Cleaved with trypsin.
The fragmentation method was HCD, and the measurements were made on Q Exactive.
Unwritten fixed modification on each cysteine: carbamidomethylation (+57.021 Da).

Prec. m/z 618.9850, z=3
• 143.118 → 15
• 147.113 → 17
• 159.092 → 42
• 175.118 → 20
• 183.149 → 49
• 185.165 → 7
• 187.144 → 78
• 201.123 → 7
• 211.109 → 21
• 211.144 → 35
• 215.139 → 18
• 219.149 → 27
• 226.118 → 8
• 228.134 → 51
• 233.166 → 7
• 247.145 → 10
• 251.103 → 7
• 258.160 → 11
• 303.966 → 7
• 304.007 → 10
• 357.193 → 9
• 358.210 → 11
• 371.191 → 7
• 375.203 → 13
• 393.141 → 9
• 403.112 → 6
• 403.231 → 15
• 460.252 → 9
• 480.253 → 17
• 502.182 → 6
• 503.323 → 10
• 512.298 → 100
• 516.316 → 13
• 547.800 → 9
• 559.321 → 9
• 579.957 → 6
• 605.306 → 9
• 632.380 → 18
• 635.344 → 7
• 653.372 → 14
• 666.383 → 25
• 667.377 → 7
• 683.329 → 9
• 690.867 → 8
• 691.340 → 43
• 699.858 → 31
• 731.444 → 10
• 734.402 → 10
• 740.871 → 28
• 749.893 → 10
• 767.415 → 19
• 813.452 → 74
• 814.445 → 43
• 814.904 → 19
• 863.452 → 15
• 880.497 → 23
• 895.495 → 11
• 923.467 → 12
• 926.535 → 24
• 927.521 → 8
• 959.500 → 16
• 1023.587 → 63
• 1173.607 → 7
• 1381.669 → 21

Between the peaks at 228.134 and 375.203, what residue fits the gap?
Gap: 147.069 | Match: phenylalanine (F) | Residue mass: 147.068

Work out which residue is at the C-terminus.
It is arginine (R).

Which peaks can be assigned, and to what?
228.134 (b2); 691.340 (y12^2); 740.871 (y13^2); 880.497 (y7); 1381.669 (y12); 211.109 (b2-NH3); 175.118 (y1); 767.415 (y6); 403.231 (y3); 653.372 (y5); 375.203 (b3); 516.316 (y4); 357.193 (b3-H2O); 547.800 (y9^2); 605.306 (y10^2); 403.112 (internal GDDD)

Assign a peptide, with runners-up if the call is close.
1. VQFVGDDDVLNHILDR, near certain, 99%
Likely also present: TLPLFYGSIVK, charge 2, m/z 619.36; its peaks: 147.113 (y1); 215.139 (b2); 666.383 (y6); 813.452 (y7); 926.535 (y8); 1023.587 (y9)